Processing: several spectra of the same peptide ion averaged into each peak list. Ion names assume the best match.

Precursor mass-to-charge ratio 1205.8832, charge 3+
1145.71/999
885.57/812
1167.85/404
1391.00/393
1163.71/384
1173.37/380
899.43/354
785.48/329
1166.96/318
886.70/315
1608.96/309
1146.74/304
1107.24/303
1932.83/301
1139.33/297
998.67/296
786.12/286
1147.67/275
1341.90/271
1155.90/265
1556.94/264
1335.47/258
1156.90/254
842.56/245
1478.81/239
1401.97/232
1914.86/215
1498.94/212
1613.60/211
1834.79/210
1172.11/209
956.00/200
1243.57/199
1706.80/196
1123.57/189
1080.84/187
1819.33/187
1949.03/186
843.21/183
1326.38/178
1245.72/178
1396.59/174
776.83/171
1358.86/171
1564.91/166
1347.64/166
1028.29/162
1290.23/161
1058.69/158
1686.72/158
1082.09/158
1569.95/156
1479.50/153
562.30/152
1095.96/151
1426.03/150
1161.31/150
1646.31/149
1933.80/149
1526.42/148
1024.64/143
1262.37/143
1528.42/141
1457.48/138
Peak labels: 885.57: y7, 998.67: y8 +L, 1145.71: y9 +F, 1358.86: y11 +NV, 1569.95: y13 +PN, 785.48: y13 2+, 842.56: y14 2+ +N, 899.43: y15 2+ +L, 956.00: y16 2+ +I, 1163.71: y20 2+, 1391.00: y24 2+, 1498.94: y26 2+ +SE, 1613.60: y28 2+ +ND, 1167.85: y30 3+ +FQ, 1161.31: b10, 1706.80: b15, 1932.83: b17 +IL, 1479.50: b14-H3PO4, 1834.79: b17-H3PO4, 1914.86: b17-H2O, 1080.84: b20-H3PO4 2+, 1686.72: b30-H3PO4 2+, 1341.90: y24-H3PO4 2+ or y11-NH3, 1173.37: prec-H3PO4 3+, 886.70: y7 13C, 1146.74: y9 13C, 1933.80: b17 13C
Call: DFQNDSES[+79.9663]GTESEAEILNPNNVFLPLHIFMK (prob. 0.55); else DFQNDSESGT[+79.9663]ESEAEILNPNNVFLPLHIFMK (prob. 0.25); else DFQNDS[+79.9663]ESGTESEAEILNPNNVFLPLHIFMK (prob. 0.15)
Same sequence; the site is what is uncertain.

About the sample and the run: Biological source: Plasmodium falciparum. Fragmentation = CID. MS2 resolution: low (0.5 m/z tolerance).